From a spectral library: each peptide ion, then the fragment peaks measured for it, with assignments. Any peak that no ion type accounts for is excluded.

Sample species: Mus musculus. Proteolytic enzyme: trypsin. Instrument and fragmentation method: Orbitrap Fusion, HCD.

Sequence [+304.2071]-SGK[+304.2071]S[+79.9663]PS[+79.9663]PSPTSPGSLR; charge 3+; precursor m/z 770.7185
175.119	20	y1
305.214	10	intact tag
392.247	13	b1
441.289	12	b3 2+
475.800	96	b4-H3PO4 2+
512.283	7	y5-NH3
524.787	7	b4 2+
529.309	23	y5
607.825	42	b6-H3PO4 2+
616.340	9	y6
738.060	76	precursor-H3PO4 3+
814.442	42	y8
901.476	6	y9
998.527	100	y10
1067.549	4	y11-H3PO4
1164.601	64	y12-H3PO4
1262.581	6	y12
Certainty: 99%

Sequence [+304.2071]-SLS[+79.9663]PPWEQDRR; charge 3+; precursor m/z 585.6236
112.087	6	immonium R-NH3
166.114	69	y2 2+
175.119	31	y1
284.140	4	int(PW)
287.657	5	y4 2+
313.209	6	y2-H2O
314.194	7	y2-NH3
331.221	18	y2
392.247	15	b1
493.745	10	y7 2+
505.331	7	b2
533.266	12	y8-H2O 2+
533.759	14	y8-NH3 2+
542.271	43	y8 2+
552.965	100	precursor-H3PO4 3+
574.352	43	b3-H3PO4
576.781	4	y9-H3PO4 2+
686.326	8	y5-NH3
753.323	10	int(PPWEQD)
812.365	3	int(PWEQDR)
871.417	3	y6-H2O
872.405	6	y6-NH3
968.475	4	y7-H2O
969.459	20	y7-NH3
986.476	4	y7
1326.664	10	b9-H3PO4
Certainty: 99%

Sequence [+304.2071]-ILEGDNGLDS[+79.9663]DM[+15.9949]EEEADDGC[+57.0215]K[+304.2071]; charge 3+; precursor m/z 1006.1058
305.215	35	intact tag
390.304	25	a1
418.299	59	b1
451.319	100	y1
531.383	68	b2
660.428	48	b3
668.376	92	y3
783.398	61	y4
898.426	55	y5
969.468	54	y6
1003.545	44	b7
1098.503	29	y7
1116.624	54	b8
1209.547	19	y8-H2O
Certainty: 99%

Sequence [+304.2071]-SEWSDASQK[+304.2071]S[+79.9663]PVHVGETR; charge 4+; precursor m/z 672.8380
110.071	69	immonium H
159.092	69	immonium W
175.119	23	y1
209.140	17	int(VH-CO)
237.135	10	int(VH)
259.140	9	y2-NH3
276.167	90	y2
305.215	26	intact tag
349.683	71	y6 2+
392.247	19	b1
447.744	15	y8 2+
462.231	87	y4
482.255	9	y9-H3PO4 2+
503.284	10	b2-H2O
521.290	89	b2
561.302	85	y5
648.343	69	precursor-H3PO4 4+
648.595	100	precursor-H3PO4 4+ isotope
648.845	74	precursor-H3PO4 4+ 2nd isotope
707.368	32	b3
762.439	11	y11-H3PO4 2+
794.403	15	b4
797.429	17	y7
805.952	25	y12-H3PO4 2+
841.470	21	y13-H3PO4 2+
848.944	34	b10-H3PO4 2+
894.481	32	y8
898.984	15	y14-H3PO4 2+
909.429	77	b5
942.500	18	y15-H3PO4 2+
947.005	18	b12-H3PO4 2+
963.502	18	y9-H3PO4
980.466	23	b6
1067.500	17	b7
Certainty: 99%

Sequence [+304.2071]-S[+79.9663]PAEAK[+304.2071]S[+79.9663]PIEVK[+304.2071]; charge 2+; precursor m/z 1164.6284
305.214	29	intact tag
451.320	59	y1
472.212	7	b1
542.327	9	b3-H3PO4
550.388	33	y2
661.420	8	y3-H2O
671.369	19	b4-H3PO4
679.432	34	y3
742.406	9	b5-H3PO4
769.344	10	b4
871.557	6	y5-H2O
880.036	30	y11-H3PO4 2+
889.568	74	y5
929.026	9	y11 2+
958.591	18	y6-H3PO4
1115.637	100	precursor-H3PO4 2+
1174.709	19	b6-H3PO4
1341.707	14	b7-H3PO4
1390.899	10	y7-H3PO4
1461.940	10	y8-H3PO4
1590.959	8	y9-H3PO4
1759.057	21	y11-H3PO4
Certainty: 99%